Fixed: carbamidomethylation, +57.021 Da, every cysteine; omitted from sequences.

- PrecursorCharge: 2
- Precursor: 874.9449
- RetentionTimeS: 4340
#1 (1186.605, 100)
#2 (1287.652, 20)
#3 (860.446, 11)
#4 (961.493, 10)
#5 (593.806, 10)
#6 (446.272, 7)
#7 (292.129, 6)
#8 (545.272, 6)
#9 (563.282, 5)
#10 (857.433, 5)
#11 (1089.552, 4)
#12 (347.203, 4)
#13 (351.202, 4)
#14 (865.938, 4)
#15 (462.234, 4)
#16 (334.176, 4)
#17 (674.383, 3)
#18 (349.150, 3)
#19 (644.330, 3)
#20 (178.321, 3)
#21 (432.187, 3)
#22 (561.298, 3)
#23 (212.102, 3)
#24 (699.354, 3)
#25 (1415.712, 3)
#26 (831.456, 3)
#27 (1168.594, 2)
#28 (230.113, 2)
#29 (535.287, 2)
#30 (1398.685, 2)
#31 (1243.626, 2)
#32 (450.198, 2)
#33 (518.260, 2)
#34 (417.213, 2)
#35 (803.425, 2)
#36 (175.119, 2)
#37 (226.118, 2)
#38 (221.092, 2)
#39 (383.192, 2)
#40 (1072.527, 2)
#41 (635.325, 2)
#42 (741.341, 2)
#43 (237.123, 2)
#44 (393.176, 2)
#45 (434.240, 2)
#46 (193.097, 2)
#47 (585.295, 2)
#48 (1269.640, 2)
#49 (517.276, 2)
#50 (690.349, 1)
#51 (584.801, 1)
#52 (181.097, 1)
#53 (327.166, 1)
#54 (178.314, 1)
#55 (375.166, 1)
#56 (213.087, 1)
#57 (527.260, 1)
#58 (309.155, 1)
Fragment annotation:
ion	m/z
y1	175.119
int(GY-CO)	193.097
int(QT-H2O)	212.102
int(GY)	221.092
int(PQ)	226.118
int(QT)	230.113
int(YQ)	292.129
int(QTP-H2O)	309.155
int(QTP)	327.166
b3	334.176
y3	347.203
int(GYQ)	349.150
int(YQT-H2O)	375.166
int(YQT)	393.176
a4	434.240
y4	446.272
int(GYQT)	450.198
b4	462.234
a5	535.287
y5	561.298
b5	563.282
y11-H2O++	584.801
y11-NH3++	585.295
y11++	593.806
y12-H2O++	635.325
y12++	644.330
y6	674.383
y13-H2O++	699.354
y7	803.425
y8	860.446
precursor-H2O++	865.938
y9	961.493
y10-NH3	1072.527
y10	1089.552
y11-H2O	1168.594
y11	1186.605
y12-H2O	1269.640
y12	1287.652
y13-NH3	1398.685
y13	1415.712
Likeliest peptide: LGYQTPQTGELDVATR (firm)
Calculated mass: 1747.8741 Da
Error: +0.7 ppm
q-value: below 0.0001
Residues the ladder does not order: L1-Y3, A14-T15

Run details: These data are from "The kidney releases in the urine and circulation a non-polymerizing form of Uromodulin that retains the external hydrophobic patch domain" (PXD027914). Recorded for this sample: organism: Homo sapiens; method: Orbitrap Fusion Lumos, trypsin digest, EThcD. Protease: trypsin. Note that fragmentation was by HCD.